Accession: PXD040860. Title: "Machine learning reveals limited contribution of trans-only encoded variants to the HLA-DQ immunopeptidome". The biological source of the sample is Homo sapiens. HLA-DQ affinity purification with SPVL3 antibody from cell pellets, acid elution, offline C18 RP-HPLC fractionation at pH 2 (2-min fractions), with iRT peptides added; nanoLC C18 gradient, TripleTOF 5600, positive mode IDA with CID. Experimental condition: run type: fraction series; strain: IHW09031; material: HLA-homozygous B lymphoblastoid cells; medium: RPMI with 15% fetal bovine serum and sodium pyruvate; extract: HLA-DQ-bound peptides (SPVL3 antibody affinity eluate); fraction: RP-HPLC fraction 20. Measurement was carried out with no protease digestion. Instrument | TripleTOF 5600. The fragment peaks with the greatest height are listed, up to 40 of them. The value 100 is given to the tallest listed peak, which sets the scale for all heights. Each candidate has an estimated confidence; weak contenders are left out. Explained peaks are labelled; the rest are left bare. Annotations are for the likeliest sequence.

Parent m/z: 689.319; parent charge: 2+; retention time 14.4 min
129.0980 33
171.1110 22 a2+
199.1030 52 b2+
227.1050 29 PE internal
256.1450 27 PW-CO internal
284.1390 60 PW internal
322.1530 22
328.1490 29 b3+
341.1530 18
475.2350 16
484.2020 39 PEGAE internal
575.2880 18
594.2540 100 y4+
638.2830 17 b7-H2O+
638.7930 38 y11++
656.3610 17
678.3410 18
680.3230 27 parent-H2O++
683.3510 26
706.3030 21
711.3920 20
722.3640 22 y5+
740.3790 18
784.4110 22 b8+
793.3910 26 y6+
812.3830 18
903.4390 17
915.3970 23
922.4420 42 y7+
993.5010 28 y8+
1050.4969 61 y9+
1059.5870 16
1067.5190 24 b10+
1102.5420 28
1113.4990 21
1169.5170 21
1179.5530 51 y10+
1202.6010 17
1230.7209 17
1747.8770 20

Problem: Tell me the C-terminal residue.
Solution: E (glutamate).

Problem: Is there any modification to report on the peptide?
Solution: No modifications to list.

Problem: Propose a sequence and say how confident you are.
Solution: {"TPEGAEAKPWYE": 0.99}

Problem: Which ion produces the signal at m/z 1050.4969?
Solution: What appears at m/z 1050.4969 is y9+, namely the last 9 residues (GAEAKPWYE), charge 1+.

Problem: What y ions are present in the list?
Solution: y4, y5, y6, y7, y8, y9, y10 and y11.

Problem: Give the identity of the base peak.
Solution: You are looking at y4+ at m/z 594.2540, which corresponds to the last 4 residues (PWYE), charge 1+.

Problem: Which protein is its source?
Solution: Tumor necrosis factor (TNF, P01375), residues 181 to 192.